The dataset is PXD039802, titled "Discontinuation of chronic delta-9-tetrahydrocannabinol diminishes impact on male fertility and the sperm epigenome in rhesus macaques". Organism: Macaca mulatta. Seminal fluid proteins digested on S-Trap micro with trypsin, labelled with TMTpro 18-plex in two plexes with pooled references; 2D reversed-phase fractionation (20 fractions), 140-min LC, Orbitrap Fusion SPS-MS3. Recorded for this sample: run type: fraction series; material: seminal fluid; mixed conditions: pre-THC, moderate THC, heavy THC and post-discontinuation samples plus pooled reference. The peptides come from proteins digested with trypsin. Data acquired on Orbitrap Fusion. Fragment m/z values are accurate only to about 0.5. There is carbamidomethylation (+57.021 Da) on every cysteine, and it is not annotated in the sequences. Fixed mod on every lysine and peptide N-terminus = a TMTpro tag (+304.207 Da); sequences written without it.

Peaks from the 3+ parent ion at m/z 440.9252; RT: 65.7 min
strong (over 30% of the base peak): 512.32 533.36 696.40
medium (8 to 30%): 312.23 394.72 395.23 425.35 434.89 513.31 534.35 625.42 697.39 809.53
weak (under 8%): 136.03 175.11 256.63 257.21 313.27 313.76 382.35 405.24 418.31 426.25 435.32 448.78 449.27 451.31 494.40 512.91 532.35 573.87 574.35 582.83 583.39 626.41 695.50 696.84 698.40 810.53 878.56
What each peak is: 175.11 [y_1]; 312.23 [y_2]; 425.35 [y_3]; 512.32 [y_4]; 256.63 [y_4^2]; 625.42 [y_5]; 394.72 [y_6^2]; 418.31 [b_1]; 533.36 [b_2]; 696.40 [b_3]; 809.53 [b_4]; 405.24 [b_4^2]; 448.78 [b_5^2]; 573.87 [b_7^2]; 494.40 [y_4-H2O]; 878.56 [b_5-H2O]; 434.89 [precursor-H2O^3]; 136.03 [Y immonium]; 426.25 [y_3 iso1]; 534.35 [b_2 iso1]; 626.41 [y_5 iso1]; 810.53 [b_4 iso1]
Sequence: LDYISLHR, 0.99
Mods: only the fixed ones
Theoretical neutral mass: 1319.7522 Da
Mass error: +1.2 ppm
Share of listed intensity explained: 76%
Cleavages seen: 7 of 7
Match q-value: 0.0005
Organism: Macaca mulatta
Precursor neutral mass: 1319.754 Da